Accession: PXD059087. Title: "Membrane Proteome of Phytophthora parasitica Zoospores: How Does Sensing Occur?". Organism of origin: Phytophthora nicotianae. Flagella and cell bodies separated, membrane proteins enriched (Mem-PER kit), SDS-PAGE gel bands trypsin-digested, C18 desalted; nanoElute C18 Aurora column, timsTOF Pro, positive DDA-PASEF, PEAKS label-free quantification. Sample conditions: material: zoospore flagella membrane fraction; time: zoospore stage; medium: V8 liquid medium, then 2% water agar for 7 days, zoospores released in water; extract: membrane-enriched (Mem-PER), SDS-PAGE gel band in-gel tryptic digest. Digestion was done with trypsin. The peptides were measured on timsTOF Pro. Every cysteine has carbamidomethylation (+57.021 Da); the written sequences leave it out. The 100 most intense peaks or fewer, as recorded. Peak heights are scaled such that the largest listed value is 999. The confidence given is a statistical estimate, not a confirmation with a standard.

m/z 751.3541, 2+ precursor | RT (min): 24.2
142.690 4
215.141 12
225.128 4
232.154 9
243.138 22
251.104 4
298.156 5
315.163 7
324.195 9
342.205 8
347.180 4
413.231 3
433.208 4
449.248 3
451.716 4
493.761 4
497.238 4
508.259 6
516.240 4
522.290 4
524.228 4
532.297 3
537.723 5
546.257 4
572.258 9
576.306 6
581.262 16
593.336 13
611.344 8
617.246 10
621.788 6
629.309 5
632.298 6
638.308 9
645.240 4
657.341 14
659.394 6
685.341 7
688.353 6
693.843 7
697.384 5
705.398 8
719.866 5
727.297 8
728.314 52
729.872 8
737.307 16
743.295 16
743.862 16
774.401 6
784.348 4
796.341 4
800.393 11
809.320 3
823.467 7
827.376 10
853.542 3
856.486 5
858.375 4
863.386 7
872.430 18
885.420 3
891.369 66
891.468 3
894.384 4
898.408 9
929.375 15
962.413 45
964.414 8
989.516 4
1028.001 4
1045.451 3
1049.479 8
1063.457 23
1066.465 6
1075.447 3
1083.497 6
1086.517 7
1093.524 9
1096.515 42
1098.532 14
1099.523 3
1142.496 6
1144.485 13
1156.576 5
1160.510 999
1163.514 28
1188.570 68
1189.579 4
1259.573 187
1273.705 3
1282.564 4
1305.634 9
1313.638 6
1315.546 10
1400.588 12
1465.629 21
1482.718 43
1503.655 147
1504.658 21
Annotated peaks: 581.262 [y5+], 728.314 [y6+], 891.369 [y7+], 962.413 [y8+], 1063.457 [y9+], 1160.510 [y10+], 1259.573 [y11+], 243.138 [b2+], 342.205 [b3+], 611.344 [b6+], 774.401 [b7+], 827.376 [y7-CH4SO+], 898.408 [y8-CH4SO+], 1045.451 [y9-H2O+], 1096.515 [y10-CH4SO+], 1142.496 [y10-H2O+], 621.788 [y11-NH3++], 225.128 [b2-H2O+], 324.195 [b3-H2O+], 522.290 [b5-H2O+], 593.336 [b6-H2O+], 215.141 [a2+], 433.208 [int(PTAY)]
Proposed peptide: EIVPTAYM[+15.9949]YAN[+0.9840]GR (confidence 0.90)
Calculated monoisotopic mass: 1500.6919 Da
Backbone bonds with an ion: 7 of 12
Order not fixed by the main ion series: E1-I2, Y9-R13